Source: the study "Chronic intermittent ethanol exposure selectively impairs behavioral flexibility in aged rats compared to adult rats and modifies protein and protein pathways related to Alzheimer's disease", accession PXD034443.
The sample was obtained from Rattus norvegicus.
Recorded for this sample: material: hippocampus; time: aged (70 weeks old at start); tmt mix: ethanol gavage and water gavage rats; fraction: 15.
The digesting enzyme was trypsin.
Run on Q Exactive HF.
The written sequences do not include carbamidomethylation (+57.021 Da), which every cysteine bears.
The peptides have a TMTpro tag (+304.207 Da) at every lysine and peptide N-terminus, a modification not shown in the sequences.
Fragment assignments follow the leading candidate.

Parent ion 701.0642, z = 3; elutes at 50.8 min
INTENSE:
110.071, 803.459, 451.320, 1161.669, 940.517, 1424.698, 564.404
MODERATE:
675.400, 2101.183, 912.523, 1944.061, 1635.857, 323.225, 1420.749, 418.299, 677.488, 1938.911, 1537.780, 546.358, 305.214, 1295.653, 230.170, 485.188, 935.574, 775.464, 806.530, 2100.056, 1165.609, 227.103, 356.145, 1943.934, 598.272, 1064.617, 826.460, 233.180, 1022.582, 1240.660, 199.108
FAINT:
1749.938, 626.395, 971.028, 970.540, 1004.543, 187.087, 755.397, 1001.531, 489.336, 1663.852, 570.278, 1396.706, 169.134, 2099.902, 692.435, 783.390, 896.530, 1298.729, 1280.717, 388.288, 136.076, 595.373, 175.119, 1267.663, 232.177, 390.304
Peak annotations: 451.32 [y1]; 564.40 [y2]; 677.49 [y3]; 806.53 [y4]; 935.57 [y5]; 1064.62 [y6]; 1161.67 [y7]; 1298.73 [y8]; 418.30 [b1]; 546.36 [b2]; 675.40 [b3]; 803.46 [b4]; 940.52 [b5]; 1295.65 [b8]; 1424.70 [b9]; 1537.78 [b10]; 1280.72 [y8-H2O]; 390.30 [a1]; 775.46 [a4]; 912.52 [a5]; 1267.66 [a8]; 1396.71 [a9]; 2101.18 [parent]; 199.11 [internal PE-CO]; 227.10 [internal PE]; 356.15 [internal PEE]; 485.19 [internal PEEE]; 598.27 [internal PEEEL]; 110.07 [immonium H]; 305.21 [whole tag]
Candidate sequences:
#1 IQEQHPEEELIK | very strong, 99%
Modified residues: only the fixed ones; Formula: C81[13C]14H155N19[15N]4O29; Precursor mass error: -0.2 ppm; Intensity explained: 68%; Bonds covered: 11 of 11; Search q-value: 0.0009; Termini: one end was not made by the enzyme